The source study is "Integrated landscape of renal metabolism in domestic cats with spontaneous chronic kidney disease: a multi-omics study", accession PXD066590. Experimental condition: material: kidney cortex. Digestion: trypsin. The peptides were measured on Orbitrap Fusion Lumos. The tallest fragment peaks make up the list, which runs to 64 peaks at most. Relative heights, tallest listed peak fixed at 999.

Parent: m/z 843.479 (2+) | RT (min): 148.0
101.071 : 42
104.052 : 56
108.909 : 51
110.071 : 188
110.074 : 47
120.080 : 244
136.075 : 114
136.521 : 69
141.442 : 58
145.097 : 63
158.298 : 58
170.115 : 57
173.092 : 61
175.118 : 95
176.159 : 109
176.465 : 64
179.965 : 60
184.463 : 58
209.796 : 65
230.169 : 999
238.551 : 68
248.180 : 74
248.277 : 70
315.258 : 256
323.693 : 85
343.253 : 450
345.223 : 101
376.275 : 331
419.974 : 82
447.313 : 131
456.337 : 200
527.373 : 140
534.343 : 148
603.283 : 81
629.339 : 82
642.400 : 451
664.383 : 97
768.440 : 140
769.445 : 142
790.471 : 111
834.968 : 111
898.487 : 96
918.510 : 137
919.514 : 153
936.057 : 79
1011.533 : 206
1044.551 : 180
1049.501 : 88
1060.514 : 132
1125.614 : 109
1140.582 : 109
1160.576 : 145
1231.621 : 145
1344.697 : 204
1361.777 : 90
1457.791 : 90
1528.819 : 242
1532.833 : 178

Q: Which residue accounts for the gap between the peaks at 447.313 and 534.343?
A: The distance between the peaks is 87.030, which fits the residue mass of serine (S), 87.032.

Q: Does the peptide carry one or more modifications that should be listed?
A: Yep: a TMT 6/10/11-plex tag on the N-terminus and a TMT 6/10/11-plex tag on K11.

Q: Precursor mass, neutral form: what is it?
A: 1684.943 Da, i.e. (m/z − 1.00728) × 2.

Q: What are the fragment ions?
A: 376.275 (y_1+), 447.313 (y_2+), 534.343 (y_3+), 768.440 (y_5+), 1044.551 (y_7+), 343.253 (b_1+), 456.337 (b_2+), 527.373 (b_3+), 642.400 (b_4+), 918.510 (b_6+), 664.383 (y_4-NH3+), 315.258 (a_1+), 834.968 (p-NH3++), 120.080 (immonium F), 230.169 (cleaved tag), 919.514 (b_6+ isotope)

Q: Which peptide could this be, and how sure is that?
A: [+229.1629]-LLADFESFSAK[+229.1629]
P(correct): 0.99

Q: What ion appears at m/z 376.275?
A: The signal at m/z 376.275 corresponds to y_1+, namely the last residue (K), charge 1+.

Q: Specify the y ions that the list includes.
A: y1, y2, y3, y5 and y7.

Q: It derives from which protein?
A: Peroxisomal 2,4-dienoyl-CoA reductase [(3E)-enoyl-CoA-producing] (DECR2, A0ABI7WN30), residues 258 to 268.

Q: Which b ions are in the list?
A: b1, b2, b3, b4 and b6.